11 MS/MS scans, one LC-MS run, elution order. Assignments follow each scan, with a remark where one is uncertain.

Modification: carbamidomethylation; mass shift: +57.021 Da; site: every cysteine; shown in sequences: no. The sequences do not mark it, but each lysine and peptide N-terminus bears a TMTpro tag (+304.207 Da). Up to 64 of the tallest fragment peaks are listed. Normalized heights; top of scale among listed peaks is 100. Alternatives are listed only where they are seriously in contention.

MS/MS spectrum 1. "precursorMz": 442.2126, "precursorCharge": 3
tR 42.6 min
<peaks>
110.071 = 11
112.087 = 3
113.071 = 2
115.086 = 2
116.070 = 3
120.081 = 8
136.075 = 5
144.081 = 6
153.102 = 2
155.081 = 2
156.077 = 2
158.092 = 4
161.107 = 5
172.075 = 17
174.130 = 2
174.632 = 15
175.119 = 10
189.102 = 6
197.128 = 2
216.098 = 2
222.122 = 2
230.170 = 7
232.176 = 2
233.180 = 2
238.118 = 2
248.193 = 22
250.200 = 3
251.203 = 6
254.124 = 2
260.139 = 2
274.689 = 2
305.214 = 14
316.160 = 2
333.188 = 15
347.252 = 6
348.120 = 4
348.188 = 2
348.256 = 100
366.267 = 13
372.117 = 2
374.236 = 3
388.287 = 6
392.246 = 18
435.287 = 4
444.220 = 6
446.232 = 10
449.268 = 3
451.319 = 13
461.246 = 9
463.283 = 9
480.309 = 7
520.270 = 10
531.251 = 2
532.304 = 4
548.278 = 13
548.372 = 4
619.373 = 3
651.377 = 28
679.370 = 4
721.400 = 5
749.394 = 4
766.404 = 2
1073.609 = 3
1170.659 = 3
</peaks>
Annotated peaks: 112.087 is Imm-R-17, 120.081 is Imm-F, 158.092 is y1-17, 175.119 is y1, 222.122 is y4-18^2, 305.214 is whole tag, 316.160 is y3-17, 333.188 is y3, 392.246 is b1, 435.287 is a2, 444.220 is y4-17, 461.246 is y4, 463.283 is b2, 531.251 is y5-17, 532.304 is b3-98, 548.278 is y5, 679.370 is b4-98, 766.404 is b5-98
Best candidate: SAS(ph)FSQGTR
Assignment confidence: near certain
Other contenders: none in contention
Calculated mass: 1323.6145 Da
Mass error: +1.1 ppm
Bonds covered: 6 of 8
Measured neutral mass: 1323.616 Da

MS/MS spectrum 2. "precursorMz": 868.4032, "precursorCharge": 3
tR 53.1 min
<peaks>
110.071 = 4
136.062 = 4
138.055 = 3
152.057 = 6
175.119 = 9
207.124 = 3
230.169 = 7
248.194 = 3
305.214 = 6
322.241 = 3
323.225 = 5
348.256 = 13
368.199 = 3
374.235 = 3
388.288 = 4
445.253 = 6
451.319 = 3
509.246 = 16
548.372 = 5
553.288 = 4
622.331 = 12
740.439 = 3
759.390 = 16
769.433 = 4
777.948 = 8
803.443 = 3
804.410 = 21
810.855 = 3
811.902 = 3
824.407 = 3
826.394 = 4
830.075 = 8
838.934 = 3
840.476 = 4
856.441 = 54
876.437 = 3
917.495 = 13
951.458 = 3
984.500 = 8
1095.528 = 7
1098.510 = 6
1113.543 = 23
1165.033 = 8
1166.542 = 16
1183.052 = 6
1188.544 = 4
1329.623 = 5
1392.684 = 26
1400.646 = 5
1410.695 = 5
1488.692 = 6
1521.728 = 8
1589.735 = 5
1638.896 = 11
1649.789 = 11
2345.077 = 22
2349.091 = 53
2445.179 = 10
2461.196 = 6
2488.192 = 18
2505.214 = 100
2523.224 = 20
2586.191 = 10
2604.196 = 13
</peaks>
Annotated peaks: 110.071 is Imm-H, 175.119 is y1, 305.214 is whole tag, 368.199 is b3^2, 509.246 is y4, 553.288 is b7-98^2, 622.331 is y5, 759.390 is y6, 804.410 is b4-98, 856.441 is y7, 917.495 is b5-98, 984.500 is y8, 1095.528 is y9-18, 1098.510 is b6-18, 1113.543 is y9, 1329.623 is y11, 1392.684 is b10-98, 1400.646 is y12, 1521.728 is b11-98, 1649.789 is b12-98
Best candidate: CRNS(ph)ITSATDEQPHIGNYR
Assignment confidence: very likely
Other contenders: none in contention
Calculated mass: 2602.1920 Da
Mass error: -1.6 ppm
Bonds covered: 10 of 18
Measured neutral mass: 2602.188 Da

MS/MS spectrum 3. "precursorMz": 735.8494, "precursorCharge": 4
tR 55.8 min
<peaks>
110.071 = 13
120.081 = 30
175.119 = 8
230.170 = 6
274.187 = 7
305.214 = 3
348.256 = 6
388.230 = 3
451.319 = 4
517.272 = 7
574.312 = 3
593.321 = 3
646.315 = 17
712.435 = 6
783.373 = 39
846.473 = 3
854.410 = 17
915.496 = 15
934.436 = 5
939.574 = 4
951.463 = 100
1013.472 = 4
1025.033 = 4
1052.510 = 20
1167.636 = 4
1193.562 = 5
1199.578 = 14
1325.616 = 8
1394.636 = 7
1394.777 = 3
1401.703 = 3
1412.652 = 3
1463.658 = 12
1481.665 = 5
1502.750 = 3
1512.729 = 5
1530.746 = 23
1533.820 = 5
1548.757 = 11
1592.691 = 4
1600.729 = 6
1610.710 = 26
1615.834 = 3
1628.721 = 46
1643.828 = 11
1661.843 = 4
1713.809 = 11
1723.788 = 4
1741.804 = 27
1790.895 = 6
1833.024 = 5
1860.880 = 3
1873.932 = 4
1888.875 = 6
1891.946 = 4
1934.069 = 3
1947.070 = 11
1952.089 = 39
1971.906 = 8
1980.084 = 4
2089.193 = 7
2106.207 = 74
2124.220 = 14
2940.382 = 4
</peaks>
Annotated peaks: 110.071 is Imm-H, 120.081 is Imm-F, 175.119 is y1, 274.187 is y2, 305.214 is whole tag, 388.230 is y3, 517.272 is y4, 593.321 is b3, 646.315 is y5, 783.373 is y6, 846.473 is b5, 854.410 is y7, 915.496 is b6-98, 934.436 is y8-17, 951.463 is y8, 1013.472 is b6, 1052.510 is y9, 1193.562 is b8-18, 1199.578 is y10, 1325.616 is b9, 1394.636 is b10-18, 1401.703 is b11-98, 1412.652 is b10, 1481.665 is b11-18, 1530.746 is b12-98, 1600.729 is a12, 1610.710 is b12-18, 1628.721 is b12, 1643.828 is b13-98, 1713.809 is a13, 1723.788 is b13-18, 1741.804 is b13, 1790.895 is b14-98, 1860.880 is a14, 1888.875 is b14, 1891.946 is b15-98, 1971.906 is b15-18, 2940.382 is p
Best candidate: NSSPRS(ph)PTNSSEIFTPAHEENVR
Assignment confidence: near certain
Other contenders: none in contention
Calculated mass: 2939.3735 Da
Mass error: -1.7 ppm
Bonds covered: 16 of 22
Measured neutral mass: 2939.368 Da

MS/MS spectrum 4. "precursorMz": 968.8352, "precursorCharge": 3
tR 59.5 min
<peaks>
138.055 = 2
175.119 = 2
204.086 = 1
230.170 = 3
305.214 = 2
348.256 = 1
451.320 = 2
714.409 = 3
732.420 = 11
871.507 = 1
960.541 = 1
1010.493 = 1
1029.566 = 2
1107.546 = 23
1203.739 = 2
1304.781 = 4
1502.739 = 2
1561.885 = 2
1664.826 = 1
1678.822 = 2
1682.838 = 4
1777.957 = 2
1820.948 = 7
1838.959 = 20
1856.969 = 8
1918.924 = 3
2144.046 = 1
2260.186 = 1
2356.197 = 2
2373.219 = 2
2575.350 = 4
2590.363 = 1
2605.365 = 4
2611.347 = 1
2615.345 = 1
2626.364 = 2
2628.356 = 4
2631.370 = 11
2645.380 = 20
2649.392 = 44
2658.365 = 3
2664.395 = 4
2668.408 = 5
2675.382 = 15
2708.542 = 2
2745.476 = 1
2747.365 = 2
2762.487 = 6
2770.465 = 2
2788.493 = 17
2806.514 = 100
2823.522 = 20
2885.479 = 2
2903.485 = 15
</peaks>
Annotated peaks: 305.214 is whole tag, 451.320 is y1, 960.541 is b5, 1029.566 is b6-98, 1203.739 is y8, 1304.781 is y9, 1502.739 is b10-98, 1561.885 is y11, 1777.957 is y13, 2144.046 is b16-98, 2260.186 is y17-98, 2356.197 is b18-98
Best candidate: IERQES(ph)SEQETPTRGELVK
Assignment confidence: likely
Other contenders: IERQESS(ph)EQETPTRGELVK (long shot)
The doubt is over which residue is modified.
Measured neutral mass: 2903.484 Da

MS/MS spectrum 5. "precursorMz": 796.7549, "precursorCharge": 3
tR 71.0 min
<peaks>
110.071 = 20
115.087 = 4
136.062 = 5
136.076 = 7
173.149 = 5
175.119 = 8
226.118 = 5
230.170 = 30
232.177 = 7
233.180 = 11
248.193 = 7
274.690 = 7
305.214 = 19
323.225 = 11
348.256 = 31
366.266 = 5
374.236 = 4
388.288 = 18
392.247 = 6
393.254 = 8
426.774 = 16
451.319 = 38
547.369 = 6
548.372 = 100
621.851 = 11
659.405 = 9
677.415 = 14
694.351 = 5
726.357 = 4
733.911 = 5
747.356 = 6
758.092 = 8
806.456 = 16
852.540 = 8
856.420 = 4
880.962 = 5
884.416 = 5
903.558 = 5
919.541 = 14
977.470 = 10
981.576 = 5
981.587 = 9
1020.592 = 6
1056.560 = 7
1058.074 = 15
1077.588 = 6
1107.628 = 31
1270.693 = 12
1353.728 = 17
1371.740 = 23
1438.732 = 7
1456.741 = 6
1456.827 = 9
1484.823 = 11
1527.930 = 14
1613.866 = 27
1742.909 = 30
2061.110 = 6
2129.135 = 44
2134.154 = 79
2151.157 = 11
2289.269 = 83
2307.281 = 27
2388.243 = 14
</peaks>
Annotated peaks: 136.076 is Imm-Y, 274.690 is y2^2, 305.214 is whole tag, 426.774 is b2^2, 451.319 is y1, 548.372 is y2, 659.405 is y3-18, 677.415 is y3, 726.357 is b7-18^2, 806.456 is y4, 852.540 is b2, 856.420 is b9^2, 919.541 is y5, 981.587 is b3, 1020.592 is y6, 1107.628 is b5-98, 1270.693 is b6-98, 1371.740 is b7-98, 1438.732 is y10-98, 1484.823 is b8-98, 1613.866 is b9-98, 1742.909 is b10-98, 2388.243 is p
Best candidate: KDEGS(ph)YTLEEPK
Assignment confidence: very likely
Other contenders: none in contention
Calculated mass: 2387.2443 Da
Mass error: -0.6 ppm
Bonds covered: 8 of 11
Measured neutral mass: 2387.243 Da

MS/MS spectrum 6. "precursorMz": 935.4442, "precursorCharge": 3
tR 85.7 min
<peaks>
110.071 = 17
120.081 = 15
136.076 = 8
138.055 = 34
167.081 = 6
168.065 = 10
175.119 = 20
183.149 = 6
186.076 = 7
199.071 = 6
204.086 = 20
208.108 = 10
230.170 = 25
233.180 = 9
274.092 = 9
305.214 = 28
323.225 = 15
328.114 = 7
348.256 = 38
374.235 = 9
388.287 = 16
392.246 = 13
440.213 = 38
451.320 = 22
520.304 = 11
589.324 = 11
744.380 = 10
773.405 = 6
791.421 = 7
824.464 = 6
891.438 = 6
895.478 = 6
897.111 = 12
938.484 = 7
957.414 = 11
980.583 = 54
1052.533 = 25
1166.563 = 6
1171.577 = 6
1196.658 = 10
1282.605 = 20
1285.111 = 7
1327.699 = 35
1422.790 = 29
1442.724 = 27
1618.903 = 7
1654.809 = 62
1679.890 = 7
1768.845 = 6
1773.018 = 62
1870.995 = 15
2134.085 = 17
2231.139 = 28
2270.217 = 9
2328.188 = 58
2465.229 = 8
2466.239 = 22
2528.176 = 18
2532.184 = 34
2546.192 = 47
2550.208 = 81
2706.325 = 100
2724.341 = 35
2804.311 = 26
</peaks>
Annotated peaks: 120.081 is Imm-F, 175.119 is y1, 305.214 is whole tag, 328.114 is PDD internal, 392.246 is b1, 520.304 is b2, 589.324 is b3-98, 791.421 is b5-98, 938.484 is b6-98, 980.583 is y5, 1052.533 is b7-98, 1196.658 is y7, 1327.699 is y8, 1442.724 is y9, 1654.809 is y11, 1768.845 is y12, 2804.311 is p
Best candidate: SQS(ph)TTFNPDDMSEPEFKR
Assignment confidence: likely
Other contenders: SQST(ph)TFNPDDMSEPEFKR (long shot); SQSTT(ph)FNPDDMSEPEFKR (long shot)
The doubt is over which residue is modified.
Measured neutral mass: 2803.311 Da

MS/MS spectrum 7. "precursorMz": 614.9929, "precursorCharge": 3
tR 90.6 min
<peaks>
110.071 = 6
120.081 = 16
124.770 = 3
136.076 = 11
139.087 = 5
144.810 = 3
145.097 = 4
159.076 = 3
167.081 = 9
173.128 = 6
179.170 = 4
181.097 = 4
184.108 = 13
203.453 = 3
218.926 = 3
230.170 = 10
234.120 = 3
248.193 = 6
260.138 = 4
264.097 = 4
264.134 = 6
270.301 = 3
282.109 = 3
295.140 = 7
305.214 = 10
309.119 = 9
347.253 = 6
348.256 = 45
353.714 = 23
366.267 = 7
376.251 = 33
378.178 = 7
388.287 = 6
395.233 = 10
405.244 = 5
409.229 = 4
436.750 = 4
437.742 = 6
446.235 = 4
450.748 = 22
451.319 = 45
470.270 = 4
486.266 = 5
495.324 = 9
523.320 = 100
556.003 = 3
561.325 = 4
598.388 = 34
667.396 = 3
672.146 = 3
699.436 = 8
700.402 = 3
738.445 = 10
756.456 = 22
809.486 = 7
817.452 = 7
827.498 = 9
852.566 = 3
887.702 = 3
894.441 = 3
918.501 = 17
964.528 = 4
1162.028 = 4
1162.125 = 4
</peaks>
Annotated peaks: 120.081 is Imm-F, 159.076 is GT internal, 305.214 is whole tag, 348.256 is a1, 376.251 is b1, 405.244 is y5-18^2, 451.319 is y1, 495.324 is a2, 523.320 is b2, 598.388 is y2, 699.436 is y3, 738.445 is y4-18, 756.456 is y4, 809.486 is y5-18, 817.452 is b5-98, 827.498 is y5, 918.501 is b6-98
Best candidate: AFPS(ph)QTAGTFK
Assignment confidence: very likely
Other contenders: none in contention
Calculated mass: 1841.9574 Da
Mass error: -0.3 ppm
Bonds covered: 7 of 10
Measured neutral mass: 1841.957 Da

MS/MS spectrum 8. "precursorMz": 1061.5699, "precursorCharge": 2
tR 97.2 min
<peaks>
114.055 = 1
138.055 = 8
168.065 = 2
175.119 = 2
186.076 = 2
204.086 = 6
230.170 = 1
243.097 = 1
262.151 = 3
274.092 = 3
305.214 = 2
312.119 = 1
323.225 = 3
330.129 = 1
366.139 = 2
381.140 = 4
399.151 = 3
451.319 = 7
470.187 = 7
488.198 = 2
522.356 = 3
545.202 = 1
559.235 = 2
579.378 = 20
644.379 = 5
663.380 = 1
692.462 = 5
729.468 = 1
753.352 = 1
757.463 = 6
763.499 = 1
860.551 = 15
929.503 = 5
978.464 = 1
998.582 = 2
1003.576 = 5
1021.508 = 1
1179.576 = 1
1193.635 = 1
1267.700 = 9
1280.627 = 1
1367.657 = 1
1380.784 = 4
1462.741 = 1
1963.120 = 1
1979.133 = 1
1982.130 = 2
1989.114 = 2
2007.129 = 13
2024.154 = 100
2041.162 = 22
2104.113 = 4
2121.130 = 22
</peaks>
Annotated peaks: 175.119 is y1, 262.151 is y2, 305.214 is whole tag, 644.379 is b3-98, 757.463 is b4-98, 929.503 is y8, 1193.635 is b7, 1267.700 is y11, 1380.784 is y12
Best candidate: RNS(ph)LPQIPTLNLESR
Assignment confidence: very likely
Other contenders: none in contention
Calculated mass: 2121.1268 Da
Mass error: -0.7 ppm
Bonds covered: 5 of 14
Measured neutral mass: 2121.125 Da

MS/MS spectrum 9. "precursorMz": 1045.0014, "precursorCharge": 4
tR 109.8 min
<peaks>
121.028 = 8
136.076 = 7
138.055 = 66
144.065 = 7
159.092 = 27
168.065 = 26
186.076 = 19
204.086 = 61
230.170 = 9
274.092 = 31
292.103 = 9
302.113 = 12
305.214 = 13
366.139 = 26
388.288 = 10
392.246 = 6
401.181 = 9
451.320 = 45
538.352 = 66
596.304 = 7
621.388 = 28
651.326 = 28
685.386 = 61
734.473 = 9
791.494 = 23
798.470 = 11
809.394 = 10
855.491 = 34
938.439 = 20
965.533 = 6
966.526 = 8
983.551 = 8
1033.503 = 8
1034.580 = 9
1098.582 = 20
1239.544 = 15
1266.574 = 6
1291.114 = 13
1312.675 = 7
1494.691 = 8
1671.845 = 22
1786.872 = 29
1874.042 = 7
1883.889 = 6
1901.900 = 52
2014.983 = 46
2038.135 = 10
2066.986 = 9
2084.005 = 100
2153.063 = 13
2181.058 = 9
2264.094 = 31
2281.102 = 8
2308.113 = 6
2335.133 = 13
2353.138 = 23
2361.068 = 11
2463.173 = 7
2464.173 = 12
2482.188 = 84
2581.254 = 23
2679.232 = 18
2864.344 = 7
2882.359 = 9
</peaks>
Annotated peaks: 159.092 is Imm-W, 302.113 is WD internal, 305.214 is whole tag, 392.246 is b1, 401.181 is VWD internal, 451.320 is y1, 538.352 is y2, 621.388 is y3-64, 651.326 is b4, 685.386 is y3, 734.473 is y4-64, 791.494 is y5-64, 798.470 is y4, 809.394 is b6, 855.491 is y5, 938.439 is b7, 965.533 is y6-18, 966.526 is y6-17, 983.551 is y6, 1034.580 is y7-64, 1098.582 is y7, 1239.544 is b9, 1312.675 is y9, 1671.845 is b10, 1786.872 is b11, 1883.889 is b12-18, 1901.900 is b12, 2014.983 is b13, 2084.005 is b14-98, 2181.058 is b15-98, 2353.138 is b17-98, 2482.188 is b18-98, 2581.254 is b19-98, 2679.232 is b19, 2882.359 is b21-98
Best candidate: SSGDGTEWDKDDLS(ph)PTAEVWDVDQGLM(ox)SK
Assignment confidence: very likely
Other contenders: SSGDGTEWDKDDLSPT(ph)AEVWDVDQGLM(ox)SK (long shot)
The doubt is over which residue is modified.
Calculated mass: 4175.9704 Da
Mass error: +1.5 ppm
Bonds covered: 18 of 28
Measured neutral mass: 4175.976 Da

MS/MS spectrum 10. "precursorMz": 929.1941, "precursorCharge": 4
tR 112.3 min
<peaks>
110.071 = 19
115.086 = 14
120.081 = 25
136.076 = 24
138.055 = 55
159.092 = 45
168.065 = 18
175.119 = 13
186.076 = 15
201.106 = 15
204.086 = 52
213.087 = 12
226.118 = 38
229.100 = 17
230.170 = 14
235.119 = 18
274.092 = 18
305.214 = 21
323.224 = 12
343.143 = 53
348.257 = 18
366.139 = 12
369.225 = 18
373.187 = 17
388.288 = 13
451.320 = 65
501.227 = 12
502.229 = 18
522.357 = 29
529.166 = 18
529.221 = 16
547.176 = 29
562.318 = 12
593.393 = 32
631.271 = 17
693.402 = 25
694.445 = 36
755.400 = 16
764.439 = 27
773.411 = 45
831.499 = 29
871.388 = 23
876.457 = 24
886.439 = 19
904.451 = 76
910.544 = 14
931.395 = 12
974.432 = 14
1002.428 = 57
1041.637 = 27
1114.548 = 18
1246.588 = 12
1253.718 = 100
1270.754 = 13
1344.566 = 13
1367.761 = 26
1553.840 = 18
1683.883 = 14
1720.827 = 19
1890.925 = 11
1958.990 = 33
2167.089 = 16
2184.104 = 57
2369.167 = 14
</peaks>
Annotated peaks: 110.071 is Imm-H, 120.081 is Imm-F, 159.092 is Imm-W, 201.106 is MP-28 internal, 213.087 is PD internal, 226.118 is PQ internal, 229.100 is MP internal, 235.119 is PH internal, 305.214 is whole tag, 343.143 is PMN internal, 373.187 is PQF internal, 451.320 is y1, 502.229 is PQFE internal, 522.357 is y2, 529.221 is PMNW internal, 562.318 is b3-98, 593.393 is y3, 631.271 is PQFEE internal, 694.445 is y4, 773.411 is b6-98, 831.499 is y5, 871.388 is b6, 904.451 is b7-98, 910.544 is y6-18, 974.432 is a7, 1002.428 is b7, 1041.637 is y7, 1246.588 is b10-98, 1253.718 is y9, 1344.566 is b10, 1367.761 is y10, 1553.840 is y11, 1958.990 is y14, 2167.089 is y16-17, 2184.104 is y16
Best candidate: STS(ph)GPGMPMNWPQFEEWNPDLPHTAAK
Assignment confidence: toss-up
Other contenders: S(ph)TSGPGMPMNWPQFEEWNPDLPHTAAK (long shot); ST(ph)SGPGMPMNWPQFEEWNPDLPHTAAK (long shot)
The doubt is over which residue is modified.
Measured neutral mass: 3712.747 Da

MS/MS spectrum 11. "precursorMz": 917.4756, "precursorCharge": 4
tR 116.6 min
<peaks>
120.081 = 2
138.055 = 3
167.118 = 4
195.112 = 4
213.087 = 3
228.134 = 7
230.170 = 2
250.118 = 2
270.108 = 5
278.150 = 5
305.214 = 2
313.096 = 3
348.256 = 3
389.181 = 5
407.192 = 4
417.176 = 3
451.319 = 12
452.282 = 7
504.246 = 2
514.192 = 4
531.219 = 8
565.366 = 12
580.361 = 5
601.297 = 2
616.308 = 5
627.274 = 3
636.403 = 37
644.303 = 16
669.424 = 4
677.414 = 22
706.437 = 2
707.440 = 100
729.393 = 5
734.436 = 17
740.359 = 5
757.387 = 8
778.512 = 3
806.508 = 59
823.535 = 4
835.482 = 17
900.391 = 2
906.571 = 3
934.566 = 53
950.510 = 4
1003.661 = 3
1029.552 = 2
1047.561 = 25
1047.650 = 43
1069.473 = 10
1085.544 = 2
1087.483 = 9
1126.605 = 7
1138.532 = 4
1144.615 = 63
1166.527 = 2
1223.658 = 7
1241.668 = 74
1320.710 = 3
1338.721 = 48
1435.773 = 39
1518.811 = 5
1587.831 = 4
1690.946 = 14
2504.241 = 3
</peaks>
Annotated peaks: 120.081 is Imm-F, 167.118 is PP-28 internal, 195.112 is PP internal, 213.087 is PD internal, 228.134 is VQ internal, 270.108 is PDG internal, 305.214 is whole tag, 407.192 is PPPD internal, 417.176 is PDGF internal, 451.319 is y1, 452.282 is b1, 504.246 is PPPPD internal, 531.219 is PDGFN internal, 565.366 is b2, 580.361 is y2, 601.297 is PPPPPD internal, 636.403 is b3, 644.303 is PDGFNL internal, 677.414 is y3, 707.440 is b4, 734.436 is y4, 778.512 is a5, 806.508 is b5, 835.482 is y5, 906.571 is a6, 934.566 is b6, 950.510 is y6, 1029.552 is y7-18, 1047.561 is y7, 1047.650 is b7, 1126.605 is y8-18, 1144.615 is y8, 1223.658 is y9-18, 1241.668 is y9, 1320.710 is y10-18, 1338.721 is y10, 1435.773 is y11, 1518.811 is y12-98, 1690.946 is b13
Best candidate: FLAAVQLPDGFNLLCST(ph)PPPPPDTGPEK
Assignment confidence: very likely
Other contenders: FLAAVQLPDGFNLLCS(ph)TPPPPPDTGPEK (long shot)
The doubt is over which residue is modified.
Calculated mass: 3665.8702 Da
Mass error: +0.9 ppm
Bonds covered: 19 of 27
Measured neutral mass: 3665.873 Da

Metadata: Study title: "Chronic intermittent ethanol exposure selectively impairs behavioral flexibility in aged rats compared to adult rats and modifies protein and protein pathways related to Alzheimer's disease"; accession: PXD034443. Taxonomy: Rattus norvegicus. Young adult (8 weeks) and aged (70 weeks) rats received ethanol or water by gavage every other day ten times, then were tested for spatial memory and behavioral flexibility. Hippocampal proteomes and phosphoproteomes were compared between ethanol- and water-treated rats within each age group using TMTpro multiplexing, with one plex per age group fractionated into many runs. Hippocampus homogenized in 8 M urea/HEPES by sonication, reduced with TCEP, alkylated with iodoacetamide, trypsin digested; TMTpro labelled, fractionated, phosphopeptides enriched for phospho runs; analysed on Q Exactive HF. Conditions of this sample: material: hippocampus; time: aged (70 weeks old at start); extract: phosphopeptide enrichment; tmt mix: ethanol gavage and water gavage rats; fraction: 5. enzyme=trypsin. These spectra were measured on Q Exactive HF.